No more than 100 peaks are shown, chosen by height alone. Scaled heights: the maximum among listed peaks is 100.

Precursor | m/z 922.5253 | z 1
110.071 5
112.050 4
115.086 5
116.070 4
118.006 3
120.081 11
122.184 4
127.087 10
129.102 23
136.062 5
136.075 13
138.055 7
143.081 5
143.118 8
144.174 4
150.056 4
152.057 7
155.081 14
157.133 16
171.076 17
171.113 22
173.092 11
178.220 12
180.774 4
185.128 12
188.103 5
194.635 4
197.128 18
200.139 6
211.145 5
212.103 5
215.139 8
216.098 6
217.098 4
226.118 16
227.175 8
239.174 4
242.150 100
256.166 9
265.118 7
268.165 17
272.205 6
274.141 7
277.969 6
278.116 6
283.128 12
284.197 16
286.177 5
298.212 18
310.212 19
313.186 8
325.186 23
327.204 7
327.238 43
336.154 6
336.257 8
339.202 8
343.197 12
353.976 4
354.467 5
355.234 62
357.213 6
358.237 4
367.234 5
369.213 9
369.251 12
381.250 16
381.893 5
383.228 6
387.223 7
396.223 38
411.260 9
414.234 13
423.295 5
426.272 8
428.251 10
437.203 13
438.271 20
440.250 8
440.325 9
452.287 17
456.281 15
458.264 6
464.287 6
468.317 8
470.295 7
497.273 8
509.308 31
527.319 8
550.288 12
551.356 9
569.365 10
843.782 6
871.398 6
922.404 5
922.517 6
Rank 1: AVAILTATY
ID confidence: good, 95%
Mods: none | Chemical formula: C43H71N9O13 | Precursor mass error: +1.0 ppm | Intensity explained: 37% | Bonds covered: 6 of 8 | Protein: Mineralization regulator ANKH (ANKH, Q9HCJ1) | Precursor neutral mass: 921.518 Da | Stretches of unproven order: A1-V2, T8-Y9
Ion assignments: 136.075 imm. Y, 143.118 a2, 171.113 b2, 242.150 b3, 265.118 y2-18, 268.165 LTA-18 internal, 274.141 TAT internal, 283.128 y2, 284.197 VAI internal, 286.177 LTA internal, 298.212 AIL internal, 327.238 a4, 336.154 y3-18, 355.234 b4, 387.223 LTAT internal, 437.203 y4-18, 440.325 a5, 468.317 b5, 550.288 y5-18, 551.356 b6-18, 569.365 b6, 922.517 parent

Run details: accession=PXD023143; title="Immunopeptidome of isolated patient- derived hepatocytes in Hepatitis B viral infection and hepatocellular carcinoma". Sample species: Homo sapiens. Data were acquired on peptides that had not been treated with a protease. Note that the data were acquired on Orbitrap Fusion Lumos with HCD fragmentation.